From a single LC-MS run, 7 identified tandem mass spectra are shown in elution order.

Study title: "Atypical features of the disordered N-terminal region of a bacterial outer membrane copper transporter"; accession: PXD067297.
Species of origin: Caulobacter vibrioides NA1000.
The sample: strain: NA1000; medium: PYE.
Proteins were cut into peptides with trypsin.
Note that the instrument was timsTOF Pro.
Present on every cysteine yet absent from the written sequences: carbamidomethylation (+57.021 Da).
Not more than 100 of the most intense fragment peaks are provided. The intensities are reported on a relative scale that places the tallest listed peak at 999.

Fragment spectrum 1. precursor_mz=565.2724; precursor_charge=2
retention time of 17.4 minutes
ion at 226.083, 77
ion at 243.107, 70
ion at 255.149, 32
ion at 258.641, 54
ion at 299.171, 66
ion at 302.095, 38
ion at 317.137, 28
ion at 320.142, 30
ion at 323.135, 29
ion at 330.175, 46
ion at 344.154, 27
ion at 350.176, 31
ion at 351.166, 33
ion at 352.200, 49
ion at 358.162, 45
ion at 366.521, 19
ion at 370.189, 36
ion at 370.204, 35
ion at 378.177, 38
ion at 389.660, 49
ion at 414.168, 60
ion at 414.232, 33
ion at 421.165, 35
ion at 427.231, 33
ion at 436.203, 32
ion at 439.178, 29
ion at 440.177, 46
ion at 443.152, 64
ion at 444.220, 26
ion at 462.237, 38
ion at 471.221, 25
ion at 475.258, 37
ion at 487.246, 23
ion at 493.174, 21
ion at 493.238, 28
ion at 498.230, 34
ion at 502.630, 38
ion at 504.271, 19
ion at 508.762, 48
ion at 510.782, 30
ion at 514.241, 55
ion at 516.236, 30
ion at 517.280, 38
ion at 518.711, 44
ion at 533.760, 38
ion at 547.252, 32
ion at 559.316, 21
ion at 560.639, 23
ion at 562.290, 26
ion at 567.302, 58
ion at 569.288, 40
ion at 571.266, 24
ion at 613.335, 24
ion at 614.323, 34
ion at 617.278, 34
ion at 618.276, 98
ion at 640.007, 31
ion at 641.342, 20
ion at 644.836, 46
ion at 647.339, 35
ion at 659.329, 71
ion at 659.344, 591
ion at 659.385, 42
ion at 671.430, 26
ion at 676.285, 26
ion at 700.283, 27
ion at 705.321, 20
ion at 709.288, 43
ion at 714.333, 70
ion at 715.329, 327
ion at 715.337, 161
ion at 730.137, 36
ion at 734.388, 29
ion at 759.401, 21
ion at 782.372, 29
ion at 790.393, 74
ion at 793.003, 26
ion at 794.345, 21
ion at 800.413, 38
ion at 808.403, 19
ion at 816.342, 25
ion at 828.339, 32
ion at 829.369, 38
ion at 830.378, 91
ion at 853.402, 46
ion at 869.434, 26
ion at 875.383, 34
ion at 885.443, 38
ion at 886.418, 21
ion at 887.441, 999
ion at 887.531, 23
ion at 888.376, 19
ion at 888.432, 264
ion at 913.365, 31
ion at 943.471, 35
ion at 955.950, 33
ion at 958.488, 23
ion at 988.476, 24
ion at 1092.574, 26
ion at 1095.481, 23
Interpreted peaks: y4 (475.258), y5 (562.290), y6 (659.344), y6++ (330.175), y7 (790.393), y8 (887.441), y8++ (444.220), y9 (958.488), b3 (243.107), y6-H2O (641.342), y8-H2O (869.434), y9-NH3++ (471.221), b3-NH3 (226.083), b4-NH3 (323.135), b8-NH3 (709.288)
Proposed peptide: NGAPMPSAQTR
Confidence in the match: high
PTMs: none
Cleavage: one end was not made by the enzyme

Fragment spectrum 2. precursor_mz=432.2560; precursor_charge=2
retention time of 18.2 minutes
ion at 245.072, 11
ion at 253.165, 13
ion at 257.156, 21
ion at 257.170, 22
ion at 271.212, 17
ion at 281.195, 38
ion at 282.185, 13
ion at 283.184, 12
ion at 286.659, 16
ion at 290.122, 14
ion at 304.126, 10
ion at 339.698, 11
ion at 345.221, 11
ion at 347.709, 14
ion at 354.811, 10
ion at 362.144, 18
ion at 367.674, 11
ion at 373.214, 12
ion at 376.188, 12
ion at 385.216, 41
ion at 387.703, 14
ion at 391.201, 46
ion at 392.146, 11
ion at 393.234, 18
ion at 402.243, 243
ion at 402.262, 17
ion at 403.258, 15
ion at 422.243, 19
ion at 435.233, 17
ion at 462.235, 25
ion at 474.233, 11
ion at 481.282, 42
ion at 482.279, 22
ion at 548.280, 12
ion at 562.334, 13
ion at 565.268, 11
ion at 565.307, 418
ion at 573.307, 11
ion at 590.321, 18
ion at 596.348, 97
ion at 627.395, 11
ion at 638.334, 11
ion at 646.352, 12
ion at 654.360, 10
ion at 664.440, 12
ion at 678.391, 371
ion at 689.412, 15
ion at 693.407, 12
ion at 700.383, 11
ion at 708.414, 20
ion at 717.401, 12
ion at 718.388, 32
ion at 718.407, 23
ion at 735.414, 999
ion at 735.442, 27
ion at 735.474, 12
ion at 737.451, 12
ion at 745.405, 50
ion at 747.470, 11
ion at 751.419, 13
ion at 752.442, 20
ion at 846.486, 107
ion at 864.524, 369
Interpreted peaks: y3 (345.221), y4 (402.243), y5 (565.307), y6 (678.391), y6++ (339.698), y7 (735.414), b6 (590.321), y2-NH3 (257.156), y4-NH3 (385.216), y5-NH3 (548.280), y7-NH3 (718.388), b3-H2O (281.195), b3-NH3 (282.185), b6-NH3 (573.307), b6-H2O++ (286.659), a3 (271.212), a6 (562.334)
Proposed peptide: KGLYGAVR
Confidence in the match: high
PTMs: none
Cleavage: one end was not made by the enzyme

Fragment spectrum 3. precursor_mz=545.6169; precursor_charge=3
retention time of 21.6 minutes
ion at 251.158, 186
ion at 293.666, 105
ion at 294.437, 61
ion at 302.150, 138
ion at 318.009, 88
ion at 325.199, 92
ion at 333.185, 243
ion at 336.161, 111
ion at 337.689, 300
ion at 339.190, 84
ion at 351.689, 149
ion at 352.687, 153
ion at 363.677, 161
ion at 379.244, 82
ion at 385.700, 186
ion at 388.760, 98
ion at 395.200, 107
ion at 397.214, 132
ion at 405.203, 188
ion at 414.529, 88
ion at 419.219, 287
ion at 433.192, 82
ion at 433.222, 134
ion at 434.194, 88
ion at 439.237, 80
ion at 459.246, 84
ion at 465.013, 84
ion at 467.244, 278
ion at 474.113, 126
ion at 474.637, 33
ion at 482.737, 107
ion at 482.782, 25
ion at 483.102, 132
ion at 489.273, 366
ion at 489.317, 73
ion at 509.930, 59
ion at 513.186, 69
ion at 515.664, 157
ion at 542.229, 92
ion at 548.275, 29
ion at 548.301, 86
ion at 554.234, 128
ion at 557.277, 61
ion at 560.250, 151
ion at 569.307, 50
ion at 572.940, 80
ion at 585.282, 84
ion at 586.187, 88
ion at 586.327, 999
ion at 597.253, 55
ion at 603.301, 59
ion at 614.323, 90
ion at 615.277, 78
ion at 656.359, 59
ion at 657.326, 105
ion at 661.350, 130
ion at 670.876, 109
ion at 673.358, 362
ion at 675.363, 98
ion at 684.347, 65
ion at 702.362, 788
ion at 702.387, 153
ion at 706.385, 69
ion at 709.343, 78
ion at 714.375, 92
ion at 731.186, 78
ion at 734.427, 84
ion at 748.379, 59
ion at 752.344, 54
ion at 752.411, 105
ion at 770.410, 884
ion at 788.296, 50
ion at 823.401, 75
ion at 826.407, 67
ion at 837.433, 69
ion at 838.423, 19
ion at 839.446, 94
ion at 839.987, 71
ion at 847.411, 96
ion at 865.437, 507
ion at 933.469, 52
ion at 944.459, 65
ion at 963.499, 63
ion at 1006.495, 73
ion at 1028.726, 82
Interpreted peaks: y3 (333.185), y5 (489.273), y6 (586.327), y6++ (293.666), y7 (673.358), y8 (770.410), y9 (933.469), y9++ (467.244), b4 (433.192), b6 (603.301), b6++ (302.150), b7 (702.362), b7++ (351.689), b8 (865.437), b8++ (433.222), y6-NH3 (569.307), y8-H2O (752.411), y13-H2O++ (661.350), b6-H2O (585.282), b7-H2O (684.347), b8-H2O (847.411), b9-H2O (944.459), a8 (837.433), int SHLG (395.200)
Proposed peptide: AHSHLGVYPSPGVSAR
Confidence in the match: high
PTMs: none
Cleavage: one end was not made by the enzyme

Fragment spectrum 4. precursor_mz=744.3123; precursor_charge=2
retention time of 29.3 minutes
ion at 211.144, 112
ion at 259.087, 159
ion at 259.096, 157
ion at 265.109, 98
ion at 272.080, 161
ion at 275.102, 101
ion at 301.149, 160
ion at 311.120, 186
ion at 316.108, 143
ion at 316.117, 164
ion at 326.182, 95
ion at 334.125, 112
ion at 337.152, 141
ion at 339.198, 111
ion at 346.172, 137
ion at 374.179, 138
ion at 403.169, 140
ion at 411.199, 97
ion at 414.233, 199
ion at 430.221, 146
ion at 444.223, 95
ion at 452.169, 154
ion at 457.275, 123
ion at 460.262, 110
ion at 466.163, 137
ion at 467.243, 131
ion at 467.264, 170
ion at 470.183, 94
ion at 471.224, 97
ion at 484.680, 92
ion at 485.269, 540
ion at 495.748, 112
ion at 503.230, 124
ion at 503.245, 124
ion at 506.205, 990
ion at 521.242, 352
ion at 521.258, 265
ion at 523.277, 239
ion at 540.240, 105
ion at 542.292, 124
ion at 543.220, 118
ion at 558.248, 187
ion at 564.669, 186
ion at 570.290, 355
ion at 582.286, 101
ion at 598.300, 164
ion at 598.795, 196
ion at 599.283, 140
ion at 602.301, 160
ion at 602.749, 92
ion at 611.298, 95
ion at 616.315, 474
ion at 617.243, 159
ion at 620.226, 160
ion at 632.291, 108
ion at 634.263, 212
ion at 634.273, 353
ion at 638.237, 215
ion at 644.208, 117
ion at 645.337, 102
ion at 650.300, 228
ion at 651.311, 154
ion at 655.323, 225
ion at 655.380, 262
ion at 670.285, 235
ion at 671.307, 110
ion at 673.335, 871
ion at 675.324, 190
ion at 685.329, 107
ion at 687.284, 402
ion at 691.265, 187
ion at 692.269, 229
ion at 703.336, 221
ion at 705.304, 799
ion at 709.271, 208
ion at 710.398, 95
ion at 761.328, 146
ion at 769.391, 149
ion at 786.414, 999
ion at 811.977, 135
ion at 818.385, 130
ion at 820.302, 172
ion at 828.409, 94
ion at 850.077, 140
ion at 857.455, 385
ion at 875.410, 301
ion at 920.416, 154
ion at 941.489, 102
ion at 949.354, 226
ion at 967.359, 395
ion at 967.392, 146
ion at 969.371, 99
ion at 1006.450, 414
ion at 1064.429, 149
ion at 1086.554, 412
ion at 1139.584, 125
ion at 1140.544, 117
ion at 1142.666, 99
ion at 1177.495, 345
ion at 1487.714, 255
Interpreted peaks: y2 (311.120), y4 (521.258), y5 (650.300), b7 (638.237), b8 (709.271), b10 (967.359), b12 (1177.495), y4-H2O (503.245), y5-H2O (632.291), y6-H2O (761.328), b7-H2O (620.226), b8-H2O (691.265), b9-H2O (820.302), b10-H2O (949.354)
Proposed peptide: SSDGGYAAEEPLYE
Confidence in the match: fairly high
PTMs: none
Cleavage: one end was not made by the enzyme

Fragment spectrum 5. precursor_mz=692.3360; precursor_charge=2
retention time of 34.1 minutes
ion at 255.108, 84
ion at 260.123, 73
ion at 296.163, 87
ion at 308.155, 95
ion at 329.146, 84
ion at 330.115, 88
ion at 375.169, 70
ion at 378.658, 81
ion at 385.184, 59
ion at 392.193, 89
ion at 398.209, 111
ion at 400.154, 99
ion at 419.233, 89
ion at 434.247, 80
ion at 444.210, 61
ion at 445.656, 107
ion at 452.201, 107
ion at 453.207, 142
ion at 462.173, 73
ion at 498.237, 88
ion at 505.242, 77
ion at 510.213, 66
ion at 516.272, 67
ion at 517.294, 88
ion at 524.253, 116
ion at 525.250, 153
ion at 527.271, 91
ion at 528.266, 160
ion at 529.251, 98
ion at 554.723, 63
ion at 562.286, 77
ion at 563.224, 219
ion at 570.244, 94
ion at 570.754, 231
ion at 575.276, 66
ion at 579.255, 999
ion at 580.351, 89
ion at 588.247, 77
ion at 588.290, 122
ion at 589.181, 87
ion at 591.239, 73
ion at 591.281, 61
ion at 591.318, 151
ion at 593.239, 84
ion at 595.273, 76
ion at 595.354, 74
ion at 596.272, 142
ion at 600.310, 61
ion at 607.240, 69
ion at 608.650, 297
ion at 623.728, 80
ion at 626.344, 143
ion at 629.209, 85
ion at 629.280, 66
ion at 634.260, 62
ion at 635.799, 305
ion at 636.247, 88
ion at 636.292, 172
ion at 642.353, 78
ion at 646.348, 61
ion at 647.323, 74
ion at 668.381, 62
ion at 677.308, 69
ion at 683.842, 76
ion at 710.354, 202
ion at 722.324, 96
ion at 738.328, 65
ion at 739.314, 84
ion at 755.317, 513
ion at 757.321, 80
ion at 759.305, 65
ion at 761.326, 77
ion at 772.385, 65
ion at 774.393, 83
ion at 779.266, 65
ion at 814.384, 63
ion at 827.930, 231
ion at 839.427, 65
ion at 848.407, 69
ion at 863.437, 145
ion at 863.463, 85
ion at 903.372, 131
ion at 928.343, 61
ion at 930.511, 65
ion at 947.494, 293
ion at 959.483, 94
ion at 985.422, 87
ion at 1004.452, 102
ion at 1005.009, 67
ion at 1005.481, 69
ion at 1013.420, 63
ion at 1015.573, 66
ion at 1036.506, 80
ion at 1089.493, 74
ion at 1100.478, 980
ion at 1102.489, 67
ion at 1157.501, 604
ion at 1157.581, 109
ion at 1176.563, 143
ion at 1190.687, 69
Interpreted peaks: y3 (453.207), y4 (524.253), y5 (595.273), y6 (755.317), y9 (1100.478), y10 (1157.501), y10++ (579.255), y11++ (635.799), y8-H2O (985.422), y10-H2O++ (570.244)
Proposed peptide: ILGPTFCAAYDR
Confidence in the match: high
PTMs: only the fixed ones
Cleavage: one end was not made by the enzyme

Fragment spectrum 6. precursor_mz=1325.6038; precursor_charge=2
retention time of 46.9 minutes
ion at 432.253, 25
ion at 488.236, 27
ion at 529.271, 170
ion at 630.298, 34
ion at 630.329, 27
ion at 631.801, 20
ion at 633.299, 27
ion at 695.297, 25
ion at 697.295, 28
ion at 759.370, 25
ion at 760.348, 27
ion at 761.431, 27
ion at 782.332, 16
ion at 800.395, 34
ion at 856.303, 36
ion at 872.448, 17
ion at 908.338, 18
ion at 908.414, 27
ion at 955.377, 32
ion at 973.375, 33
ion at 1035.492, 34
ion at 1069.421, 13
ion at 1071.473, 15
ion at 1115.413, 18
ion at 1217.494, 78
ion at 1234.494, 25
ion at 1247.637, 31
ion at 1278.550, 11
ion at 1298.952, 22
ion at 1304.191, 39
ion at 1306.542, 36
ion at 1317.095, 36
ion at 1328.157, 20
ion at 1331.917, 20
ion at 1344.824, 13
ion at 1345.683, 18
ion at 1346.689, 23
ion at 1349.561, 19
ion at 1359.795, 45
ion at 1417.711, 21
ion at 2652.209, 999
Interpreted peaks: y4 (529.271), y5 (630.329), y6 (759.370), y7 (872.448), y8 (1035.492), y11 (1345.683), b8 (973.375), b10 (1234.494), b8-H2O (955.377), b9-H2O (1069.421), precursor-NH3++ (1317.095), y11 isotope (1346.689)
Proposed peptide: YDDTVDTYNFAPVNYIQ(deam)TPQER
Confidence in the match: fairly high
PTMs: deamidation on Q17

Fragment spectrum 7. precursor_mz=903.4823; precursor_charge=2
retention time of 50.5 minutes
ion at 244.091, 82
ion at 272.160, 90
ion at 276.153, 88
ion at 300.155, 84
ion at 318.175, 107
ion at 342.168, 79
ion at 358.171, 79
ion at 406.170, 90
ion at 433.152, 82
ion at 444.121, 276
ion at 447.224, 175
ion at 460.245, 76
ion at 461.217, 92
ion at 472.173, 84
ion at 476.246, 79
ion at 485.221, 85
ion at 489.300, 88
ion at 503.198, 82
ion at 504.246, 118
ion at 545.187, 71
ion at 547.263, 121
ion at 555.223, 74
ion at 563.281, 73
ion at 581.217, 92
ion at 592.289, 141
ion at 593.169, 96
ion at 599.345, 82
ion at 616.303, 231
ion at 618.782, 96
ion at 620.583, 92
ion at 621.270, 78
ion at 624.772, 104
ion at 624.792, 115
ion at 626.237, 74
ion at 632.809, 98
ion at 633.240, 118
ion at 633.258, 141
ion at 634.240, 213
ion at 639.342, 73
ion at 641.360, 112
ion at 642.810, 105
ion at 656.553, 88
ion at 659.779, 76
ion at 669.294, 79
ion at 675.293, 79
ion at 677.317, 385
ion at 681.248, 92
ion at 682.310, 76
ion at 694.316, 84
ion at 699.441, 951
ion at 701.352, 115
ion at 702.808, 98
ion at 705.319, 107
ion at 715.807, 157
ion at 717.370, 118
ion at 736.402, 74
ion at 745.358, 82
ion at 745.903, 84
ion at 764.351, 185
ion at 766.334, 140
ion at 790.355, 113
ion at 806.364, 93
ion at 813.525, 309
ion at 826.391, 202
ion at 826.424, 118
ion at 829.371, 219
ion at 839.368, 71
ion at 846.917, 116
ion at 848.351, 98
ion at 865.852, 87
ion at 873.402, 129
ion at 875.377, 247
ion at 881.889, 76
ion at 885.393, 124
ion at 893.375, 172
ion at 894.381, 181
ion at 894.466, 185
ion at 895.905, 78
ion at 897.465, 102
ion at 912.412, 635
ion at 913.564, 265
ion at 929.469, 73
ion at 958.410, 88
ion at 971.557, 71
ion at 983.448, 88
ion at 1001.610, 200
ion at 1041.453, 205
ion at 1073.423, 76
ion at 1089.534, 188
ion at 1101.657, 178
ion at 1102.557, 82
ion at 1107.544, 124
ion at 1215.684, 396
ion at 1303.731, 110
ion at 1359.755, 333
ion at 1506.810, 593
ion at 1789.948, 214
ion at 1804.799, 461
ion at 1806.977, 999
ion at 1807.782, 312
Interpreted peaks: y5 (489.300), y7 (699.441), y9 (913.564), y11 (1101.657), y12 (1215.684), y14 (1359.755), y15 (1506.810), b3 (300.155), b4 (447.224), b5 (504.246), b7 (705.319), b8 (806.364), b11 (1107.544), y12-H2O++ (599.345), b9-H2O (875.377), b11-H2O (1089.534), a3 (272.160), a5 (476.246), precursor-H2O++ (894.466), int FGSN (406.170)
Proposed peptide: DAIFGSNTSTLPITGLAK
Confidence in the match: high
PTMs: none
Cleavage: one end was not made by the enzyme